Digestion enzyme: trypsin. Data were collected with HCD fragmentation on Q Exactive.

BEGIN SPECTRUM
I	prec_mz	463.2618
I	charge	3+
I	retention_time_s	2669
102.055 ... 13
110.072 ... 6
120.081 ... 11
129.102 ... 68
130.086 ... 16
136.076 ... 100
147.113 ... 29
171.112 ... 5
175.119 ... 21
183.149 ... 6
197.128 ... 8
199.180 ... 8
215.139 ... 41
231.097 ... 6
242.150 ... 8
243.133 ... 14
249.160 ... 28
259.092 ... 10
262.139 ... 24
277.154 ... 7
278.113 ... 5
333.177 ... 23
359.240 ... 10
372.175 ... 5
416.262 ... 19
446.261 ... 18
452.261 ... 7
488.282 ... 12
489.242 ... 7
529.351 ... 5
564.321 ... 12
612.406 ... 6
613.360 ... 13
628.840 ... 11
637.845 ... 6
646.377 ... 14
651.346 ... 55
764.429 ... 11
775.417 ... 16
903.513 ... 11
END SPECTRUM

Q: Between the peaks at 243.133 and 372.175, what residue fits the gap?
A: They sit 129.042 apart, and that matches glutamate (E) (residue mass 129.043).

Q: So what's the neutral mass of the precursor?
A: 1386.764 Da, where the mass equals 3 times (m/z − 1.00728).

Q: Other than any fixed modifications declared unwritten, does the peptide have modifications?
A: Nope.

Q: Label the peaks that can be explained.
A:
102.055  immonium E
129.102  y1-H2O
130.086  y1-NH3
147.113  y1
215.139  a2
243.133  b2
262.139  y2
333.177  y3
372.175  b3
446.261  y4
452.261  y8^2+
564.321  y10-H2O^2+
613.360  b5
628.840  y11-H2O^2+
637.845  y11^2+
646.377  y6
775.417  y7
903.513  y8

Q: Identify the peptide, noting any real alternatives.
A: LEELKESILADK 99%
Further peaks fit a co-eluting peptide: YLYEIAR [z=2] - y1 175.119, b2 277.154, y3 359.240, y4 488.282, y5 651.346, y6 764.429